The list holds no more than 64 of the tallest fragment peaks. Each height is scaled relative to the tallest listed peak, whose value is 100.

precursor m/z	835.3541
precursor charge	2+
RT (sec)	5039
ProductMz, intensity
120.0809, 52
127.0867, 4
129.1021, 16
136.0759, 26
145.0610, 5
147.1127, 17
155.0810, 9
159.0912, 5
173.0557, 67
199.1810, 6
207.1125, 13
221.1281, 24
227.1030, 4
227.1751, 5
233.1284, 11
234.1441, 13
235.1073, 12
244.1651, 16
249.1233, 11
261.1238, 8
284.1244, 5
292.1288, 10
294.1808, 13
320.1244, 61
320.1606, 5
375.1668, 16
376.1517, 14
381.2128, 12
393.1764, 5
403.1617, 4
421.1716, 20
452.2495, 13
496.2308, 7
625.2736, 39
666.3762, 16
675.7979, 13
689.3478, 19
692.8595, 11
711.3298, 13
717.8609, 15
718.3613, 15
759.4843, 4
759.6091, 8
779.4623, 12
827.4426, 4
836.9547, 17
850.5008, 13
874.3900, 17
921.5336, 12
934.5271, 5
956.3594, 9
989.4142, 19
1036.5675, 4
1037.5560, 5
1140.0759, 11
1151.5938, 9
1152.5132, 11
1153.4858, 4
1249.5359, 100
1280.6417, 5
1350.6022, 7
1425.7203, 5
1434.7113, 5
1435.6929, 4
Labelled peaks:
y1 147.11
y2 294.18
y6 711.33
y7 874.39
y8 989.41
y10 1249.54
y10 2+ 625.27
y11 2+ 675.80
b1 173.06
b2 320.12
b3 421.17
y1-H2O 129.10
b3-H2O 403.16
a1 145.06
a2 292.13
a3 393.18
int FT-CO 221.13
int PY-CO 233.13
int FT 249.12
int PY 261.12
int PYD 376.15
imm F 120.08
imm Y 136.08
Proposed peptide: [Carbamyl]-EFTPYDYSQSDFK (prob. 98%)
PTMs: carbamylation on the N-terminus | Elemental formula: C76H100N16O27 | Theoretical neutral mass: 1668.6944 Da | Mass error: -0.4 ppm | Backbone bonds with an ion: 8 of 12 | Organism: Homo sapiens | Precursor neutral mass: 1668.694 Da | Stretches of unproven order: P4-Y5, S8-D11

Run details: Sample organism: Homo sapiens. The sample: strain: U2OS; treatment: hydroxyurea; time: 2 h; extract: His10-SUMO-2 conjugate purification (denaturing). The peptides come from proteins digested with trypsin. Peptides were fragmented with HCD.